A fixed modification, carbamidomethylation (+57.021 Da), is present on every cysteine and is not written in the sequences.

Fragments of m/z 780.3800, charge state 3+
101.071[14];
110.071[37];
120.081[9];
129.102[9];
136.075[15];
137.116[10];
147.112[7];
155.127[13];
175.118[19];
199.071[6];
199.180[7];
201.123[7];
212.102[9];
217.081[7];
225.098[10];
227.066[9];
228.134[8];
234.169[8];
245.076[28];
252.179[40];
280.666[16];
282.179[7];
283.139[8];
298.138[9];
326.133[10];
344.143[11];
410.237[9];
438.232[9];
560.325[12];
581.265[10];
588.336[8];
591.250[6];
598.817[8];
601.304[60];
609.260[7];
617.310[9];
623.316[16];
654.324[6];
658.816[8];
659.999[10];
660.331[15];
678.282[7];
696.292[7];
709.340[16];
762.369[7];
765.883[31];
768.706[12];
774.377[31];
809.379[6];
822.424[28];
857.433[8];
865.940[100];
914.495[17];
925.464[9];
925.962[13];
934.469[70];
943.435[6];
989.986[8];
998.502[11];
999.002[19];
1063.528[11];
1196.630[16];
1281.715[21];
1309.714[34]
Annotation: y1 +R 175.118 | y4 +QTR 560.325 | y4^2 280.666 | y10^2 601.304 | y11^2 +D 658.816 | y12^2 +T 709.340 | y13^2 +I 765.883 | y14^2 +I 822.424 | y15^2 +S 865.940 | y16^2 +H 934.469 | y17^2 +Q 998.502 | b2 +ED 245.076 | b3 +V 344.143 | b5 +QH 609.260 | b6 +S 696.292 | b7 +I 809.379 | y8-NH3 943.435 | y15-NH3^2 857.433 | y16-H2O^2 925.464 | y16-NH3^2 925.962 | y17-NH3^2 989.986 | b2-H2O 227.066 | b3-H2O 326.133 | b5-H2O 591.250 | b6-H2O 678.282 | b11-H2O^2 617.310 | a2 217.081 | a5 581.265 | parent-H2O^3 774.377 | internal SI 201.123 | internal HS 225.098 | internal VQ 228.134 | Imm-Q 101.071 | Imm-H 110.071 | y17^2 M+1 999.002
What it could be: {"EDVQHSIITDLQNGNDQTRR": "99%"}
Precursor error: -3.4 ppm | Share of listed intensity explained: 65% | From protein: DNA polymerase delta catalytic subunit (POLD1, P28340) | Position in protein: 487-506 | Protein's organism: Homo sapiens | Precursor neutral mass: 2338.118 Da | Residues whose order the peaks leave open: E1-D2, L11-D16, Q17-R19

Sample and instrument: The origin of the sample is Homo sapiens. The sample: strain: HEK293; material: cells; extract: total proteome; method: SILAC labelling; fraction: 02. The enzyme used for digestion was trypsin. MS2 fragmentation method: HCD.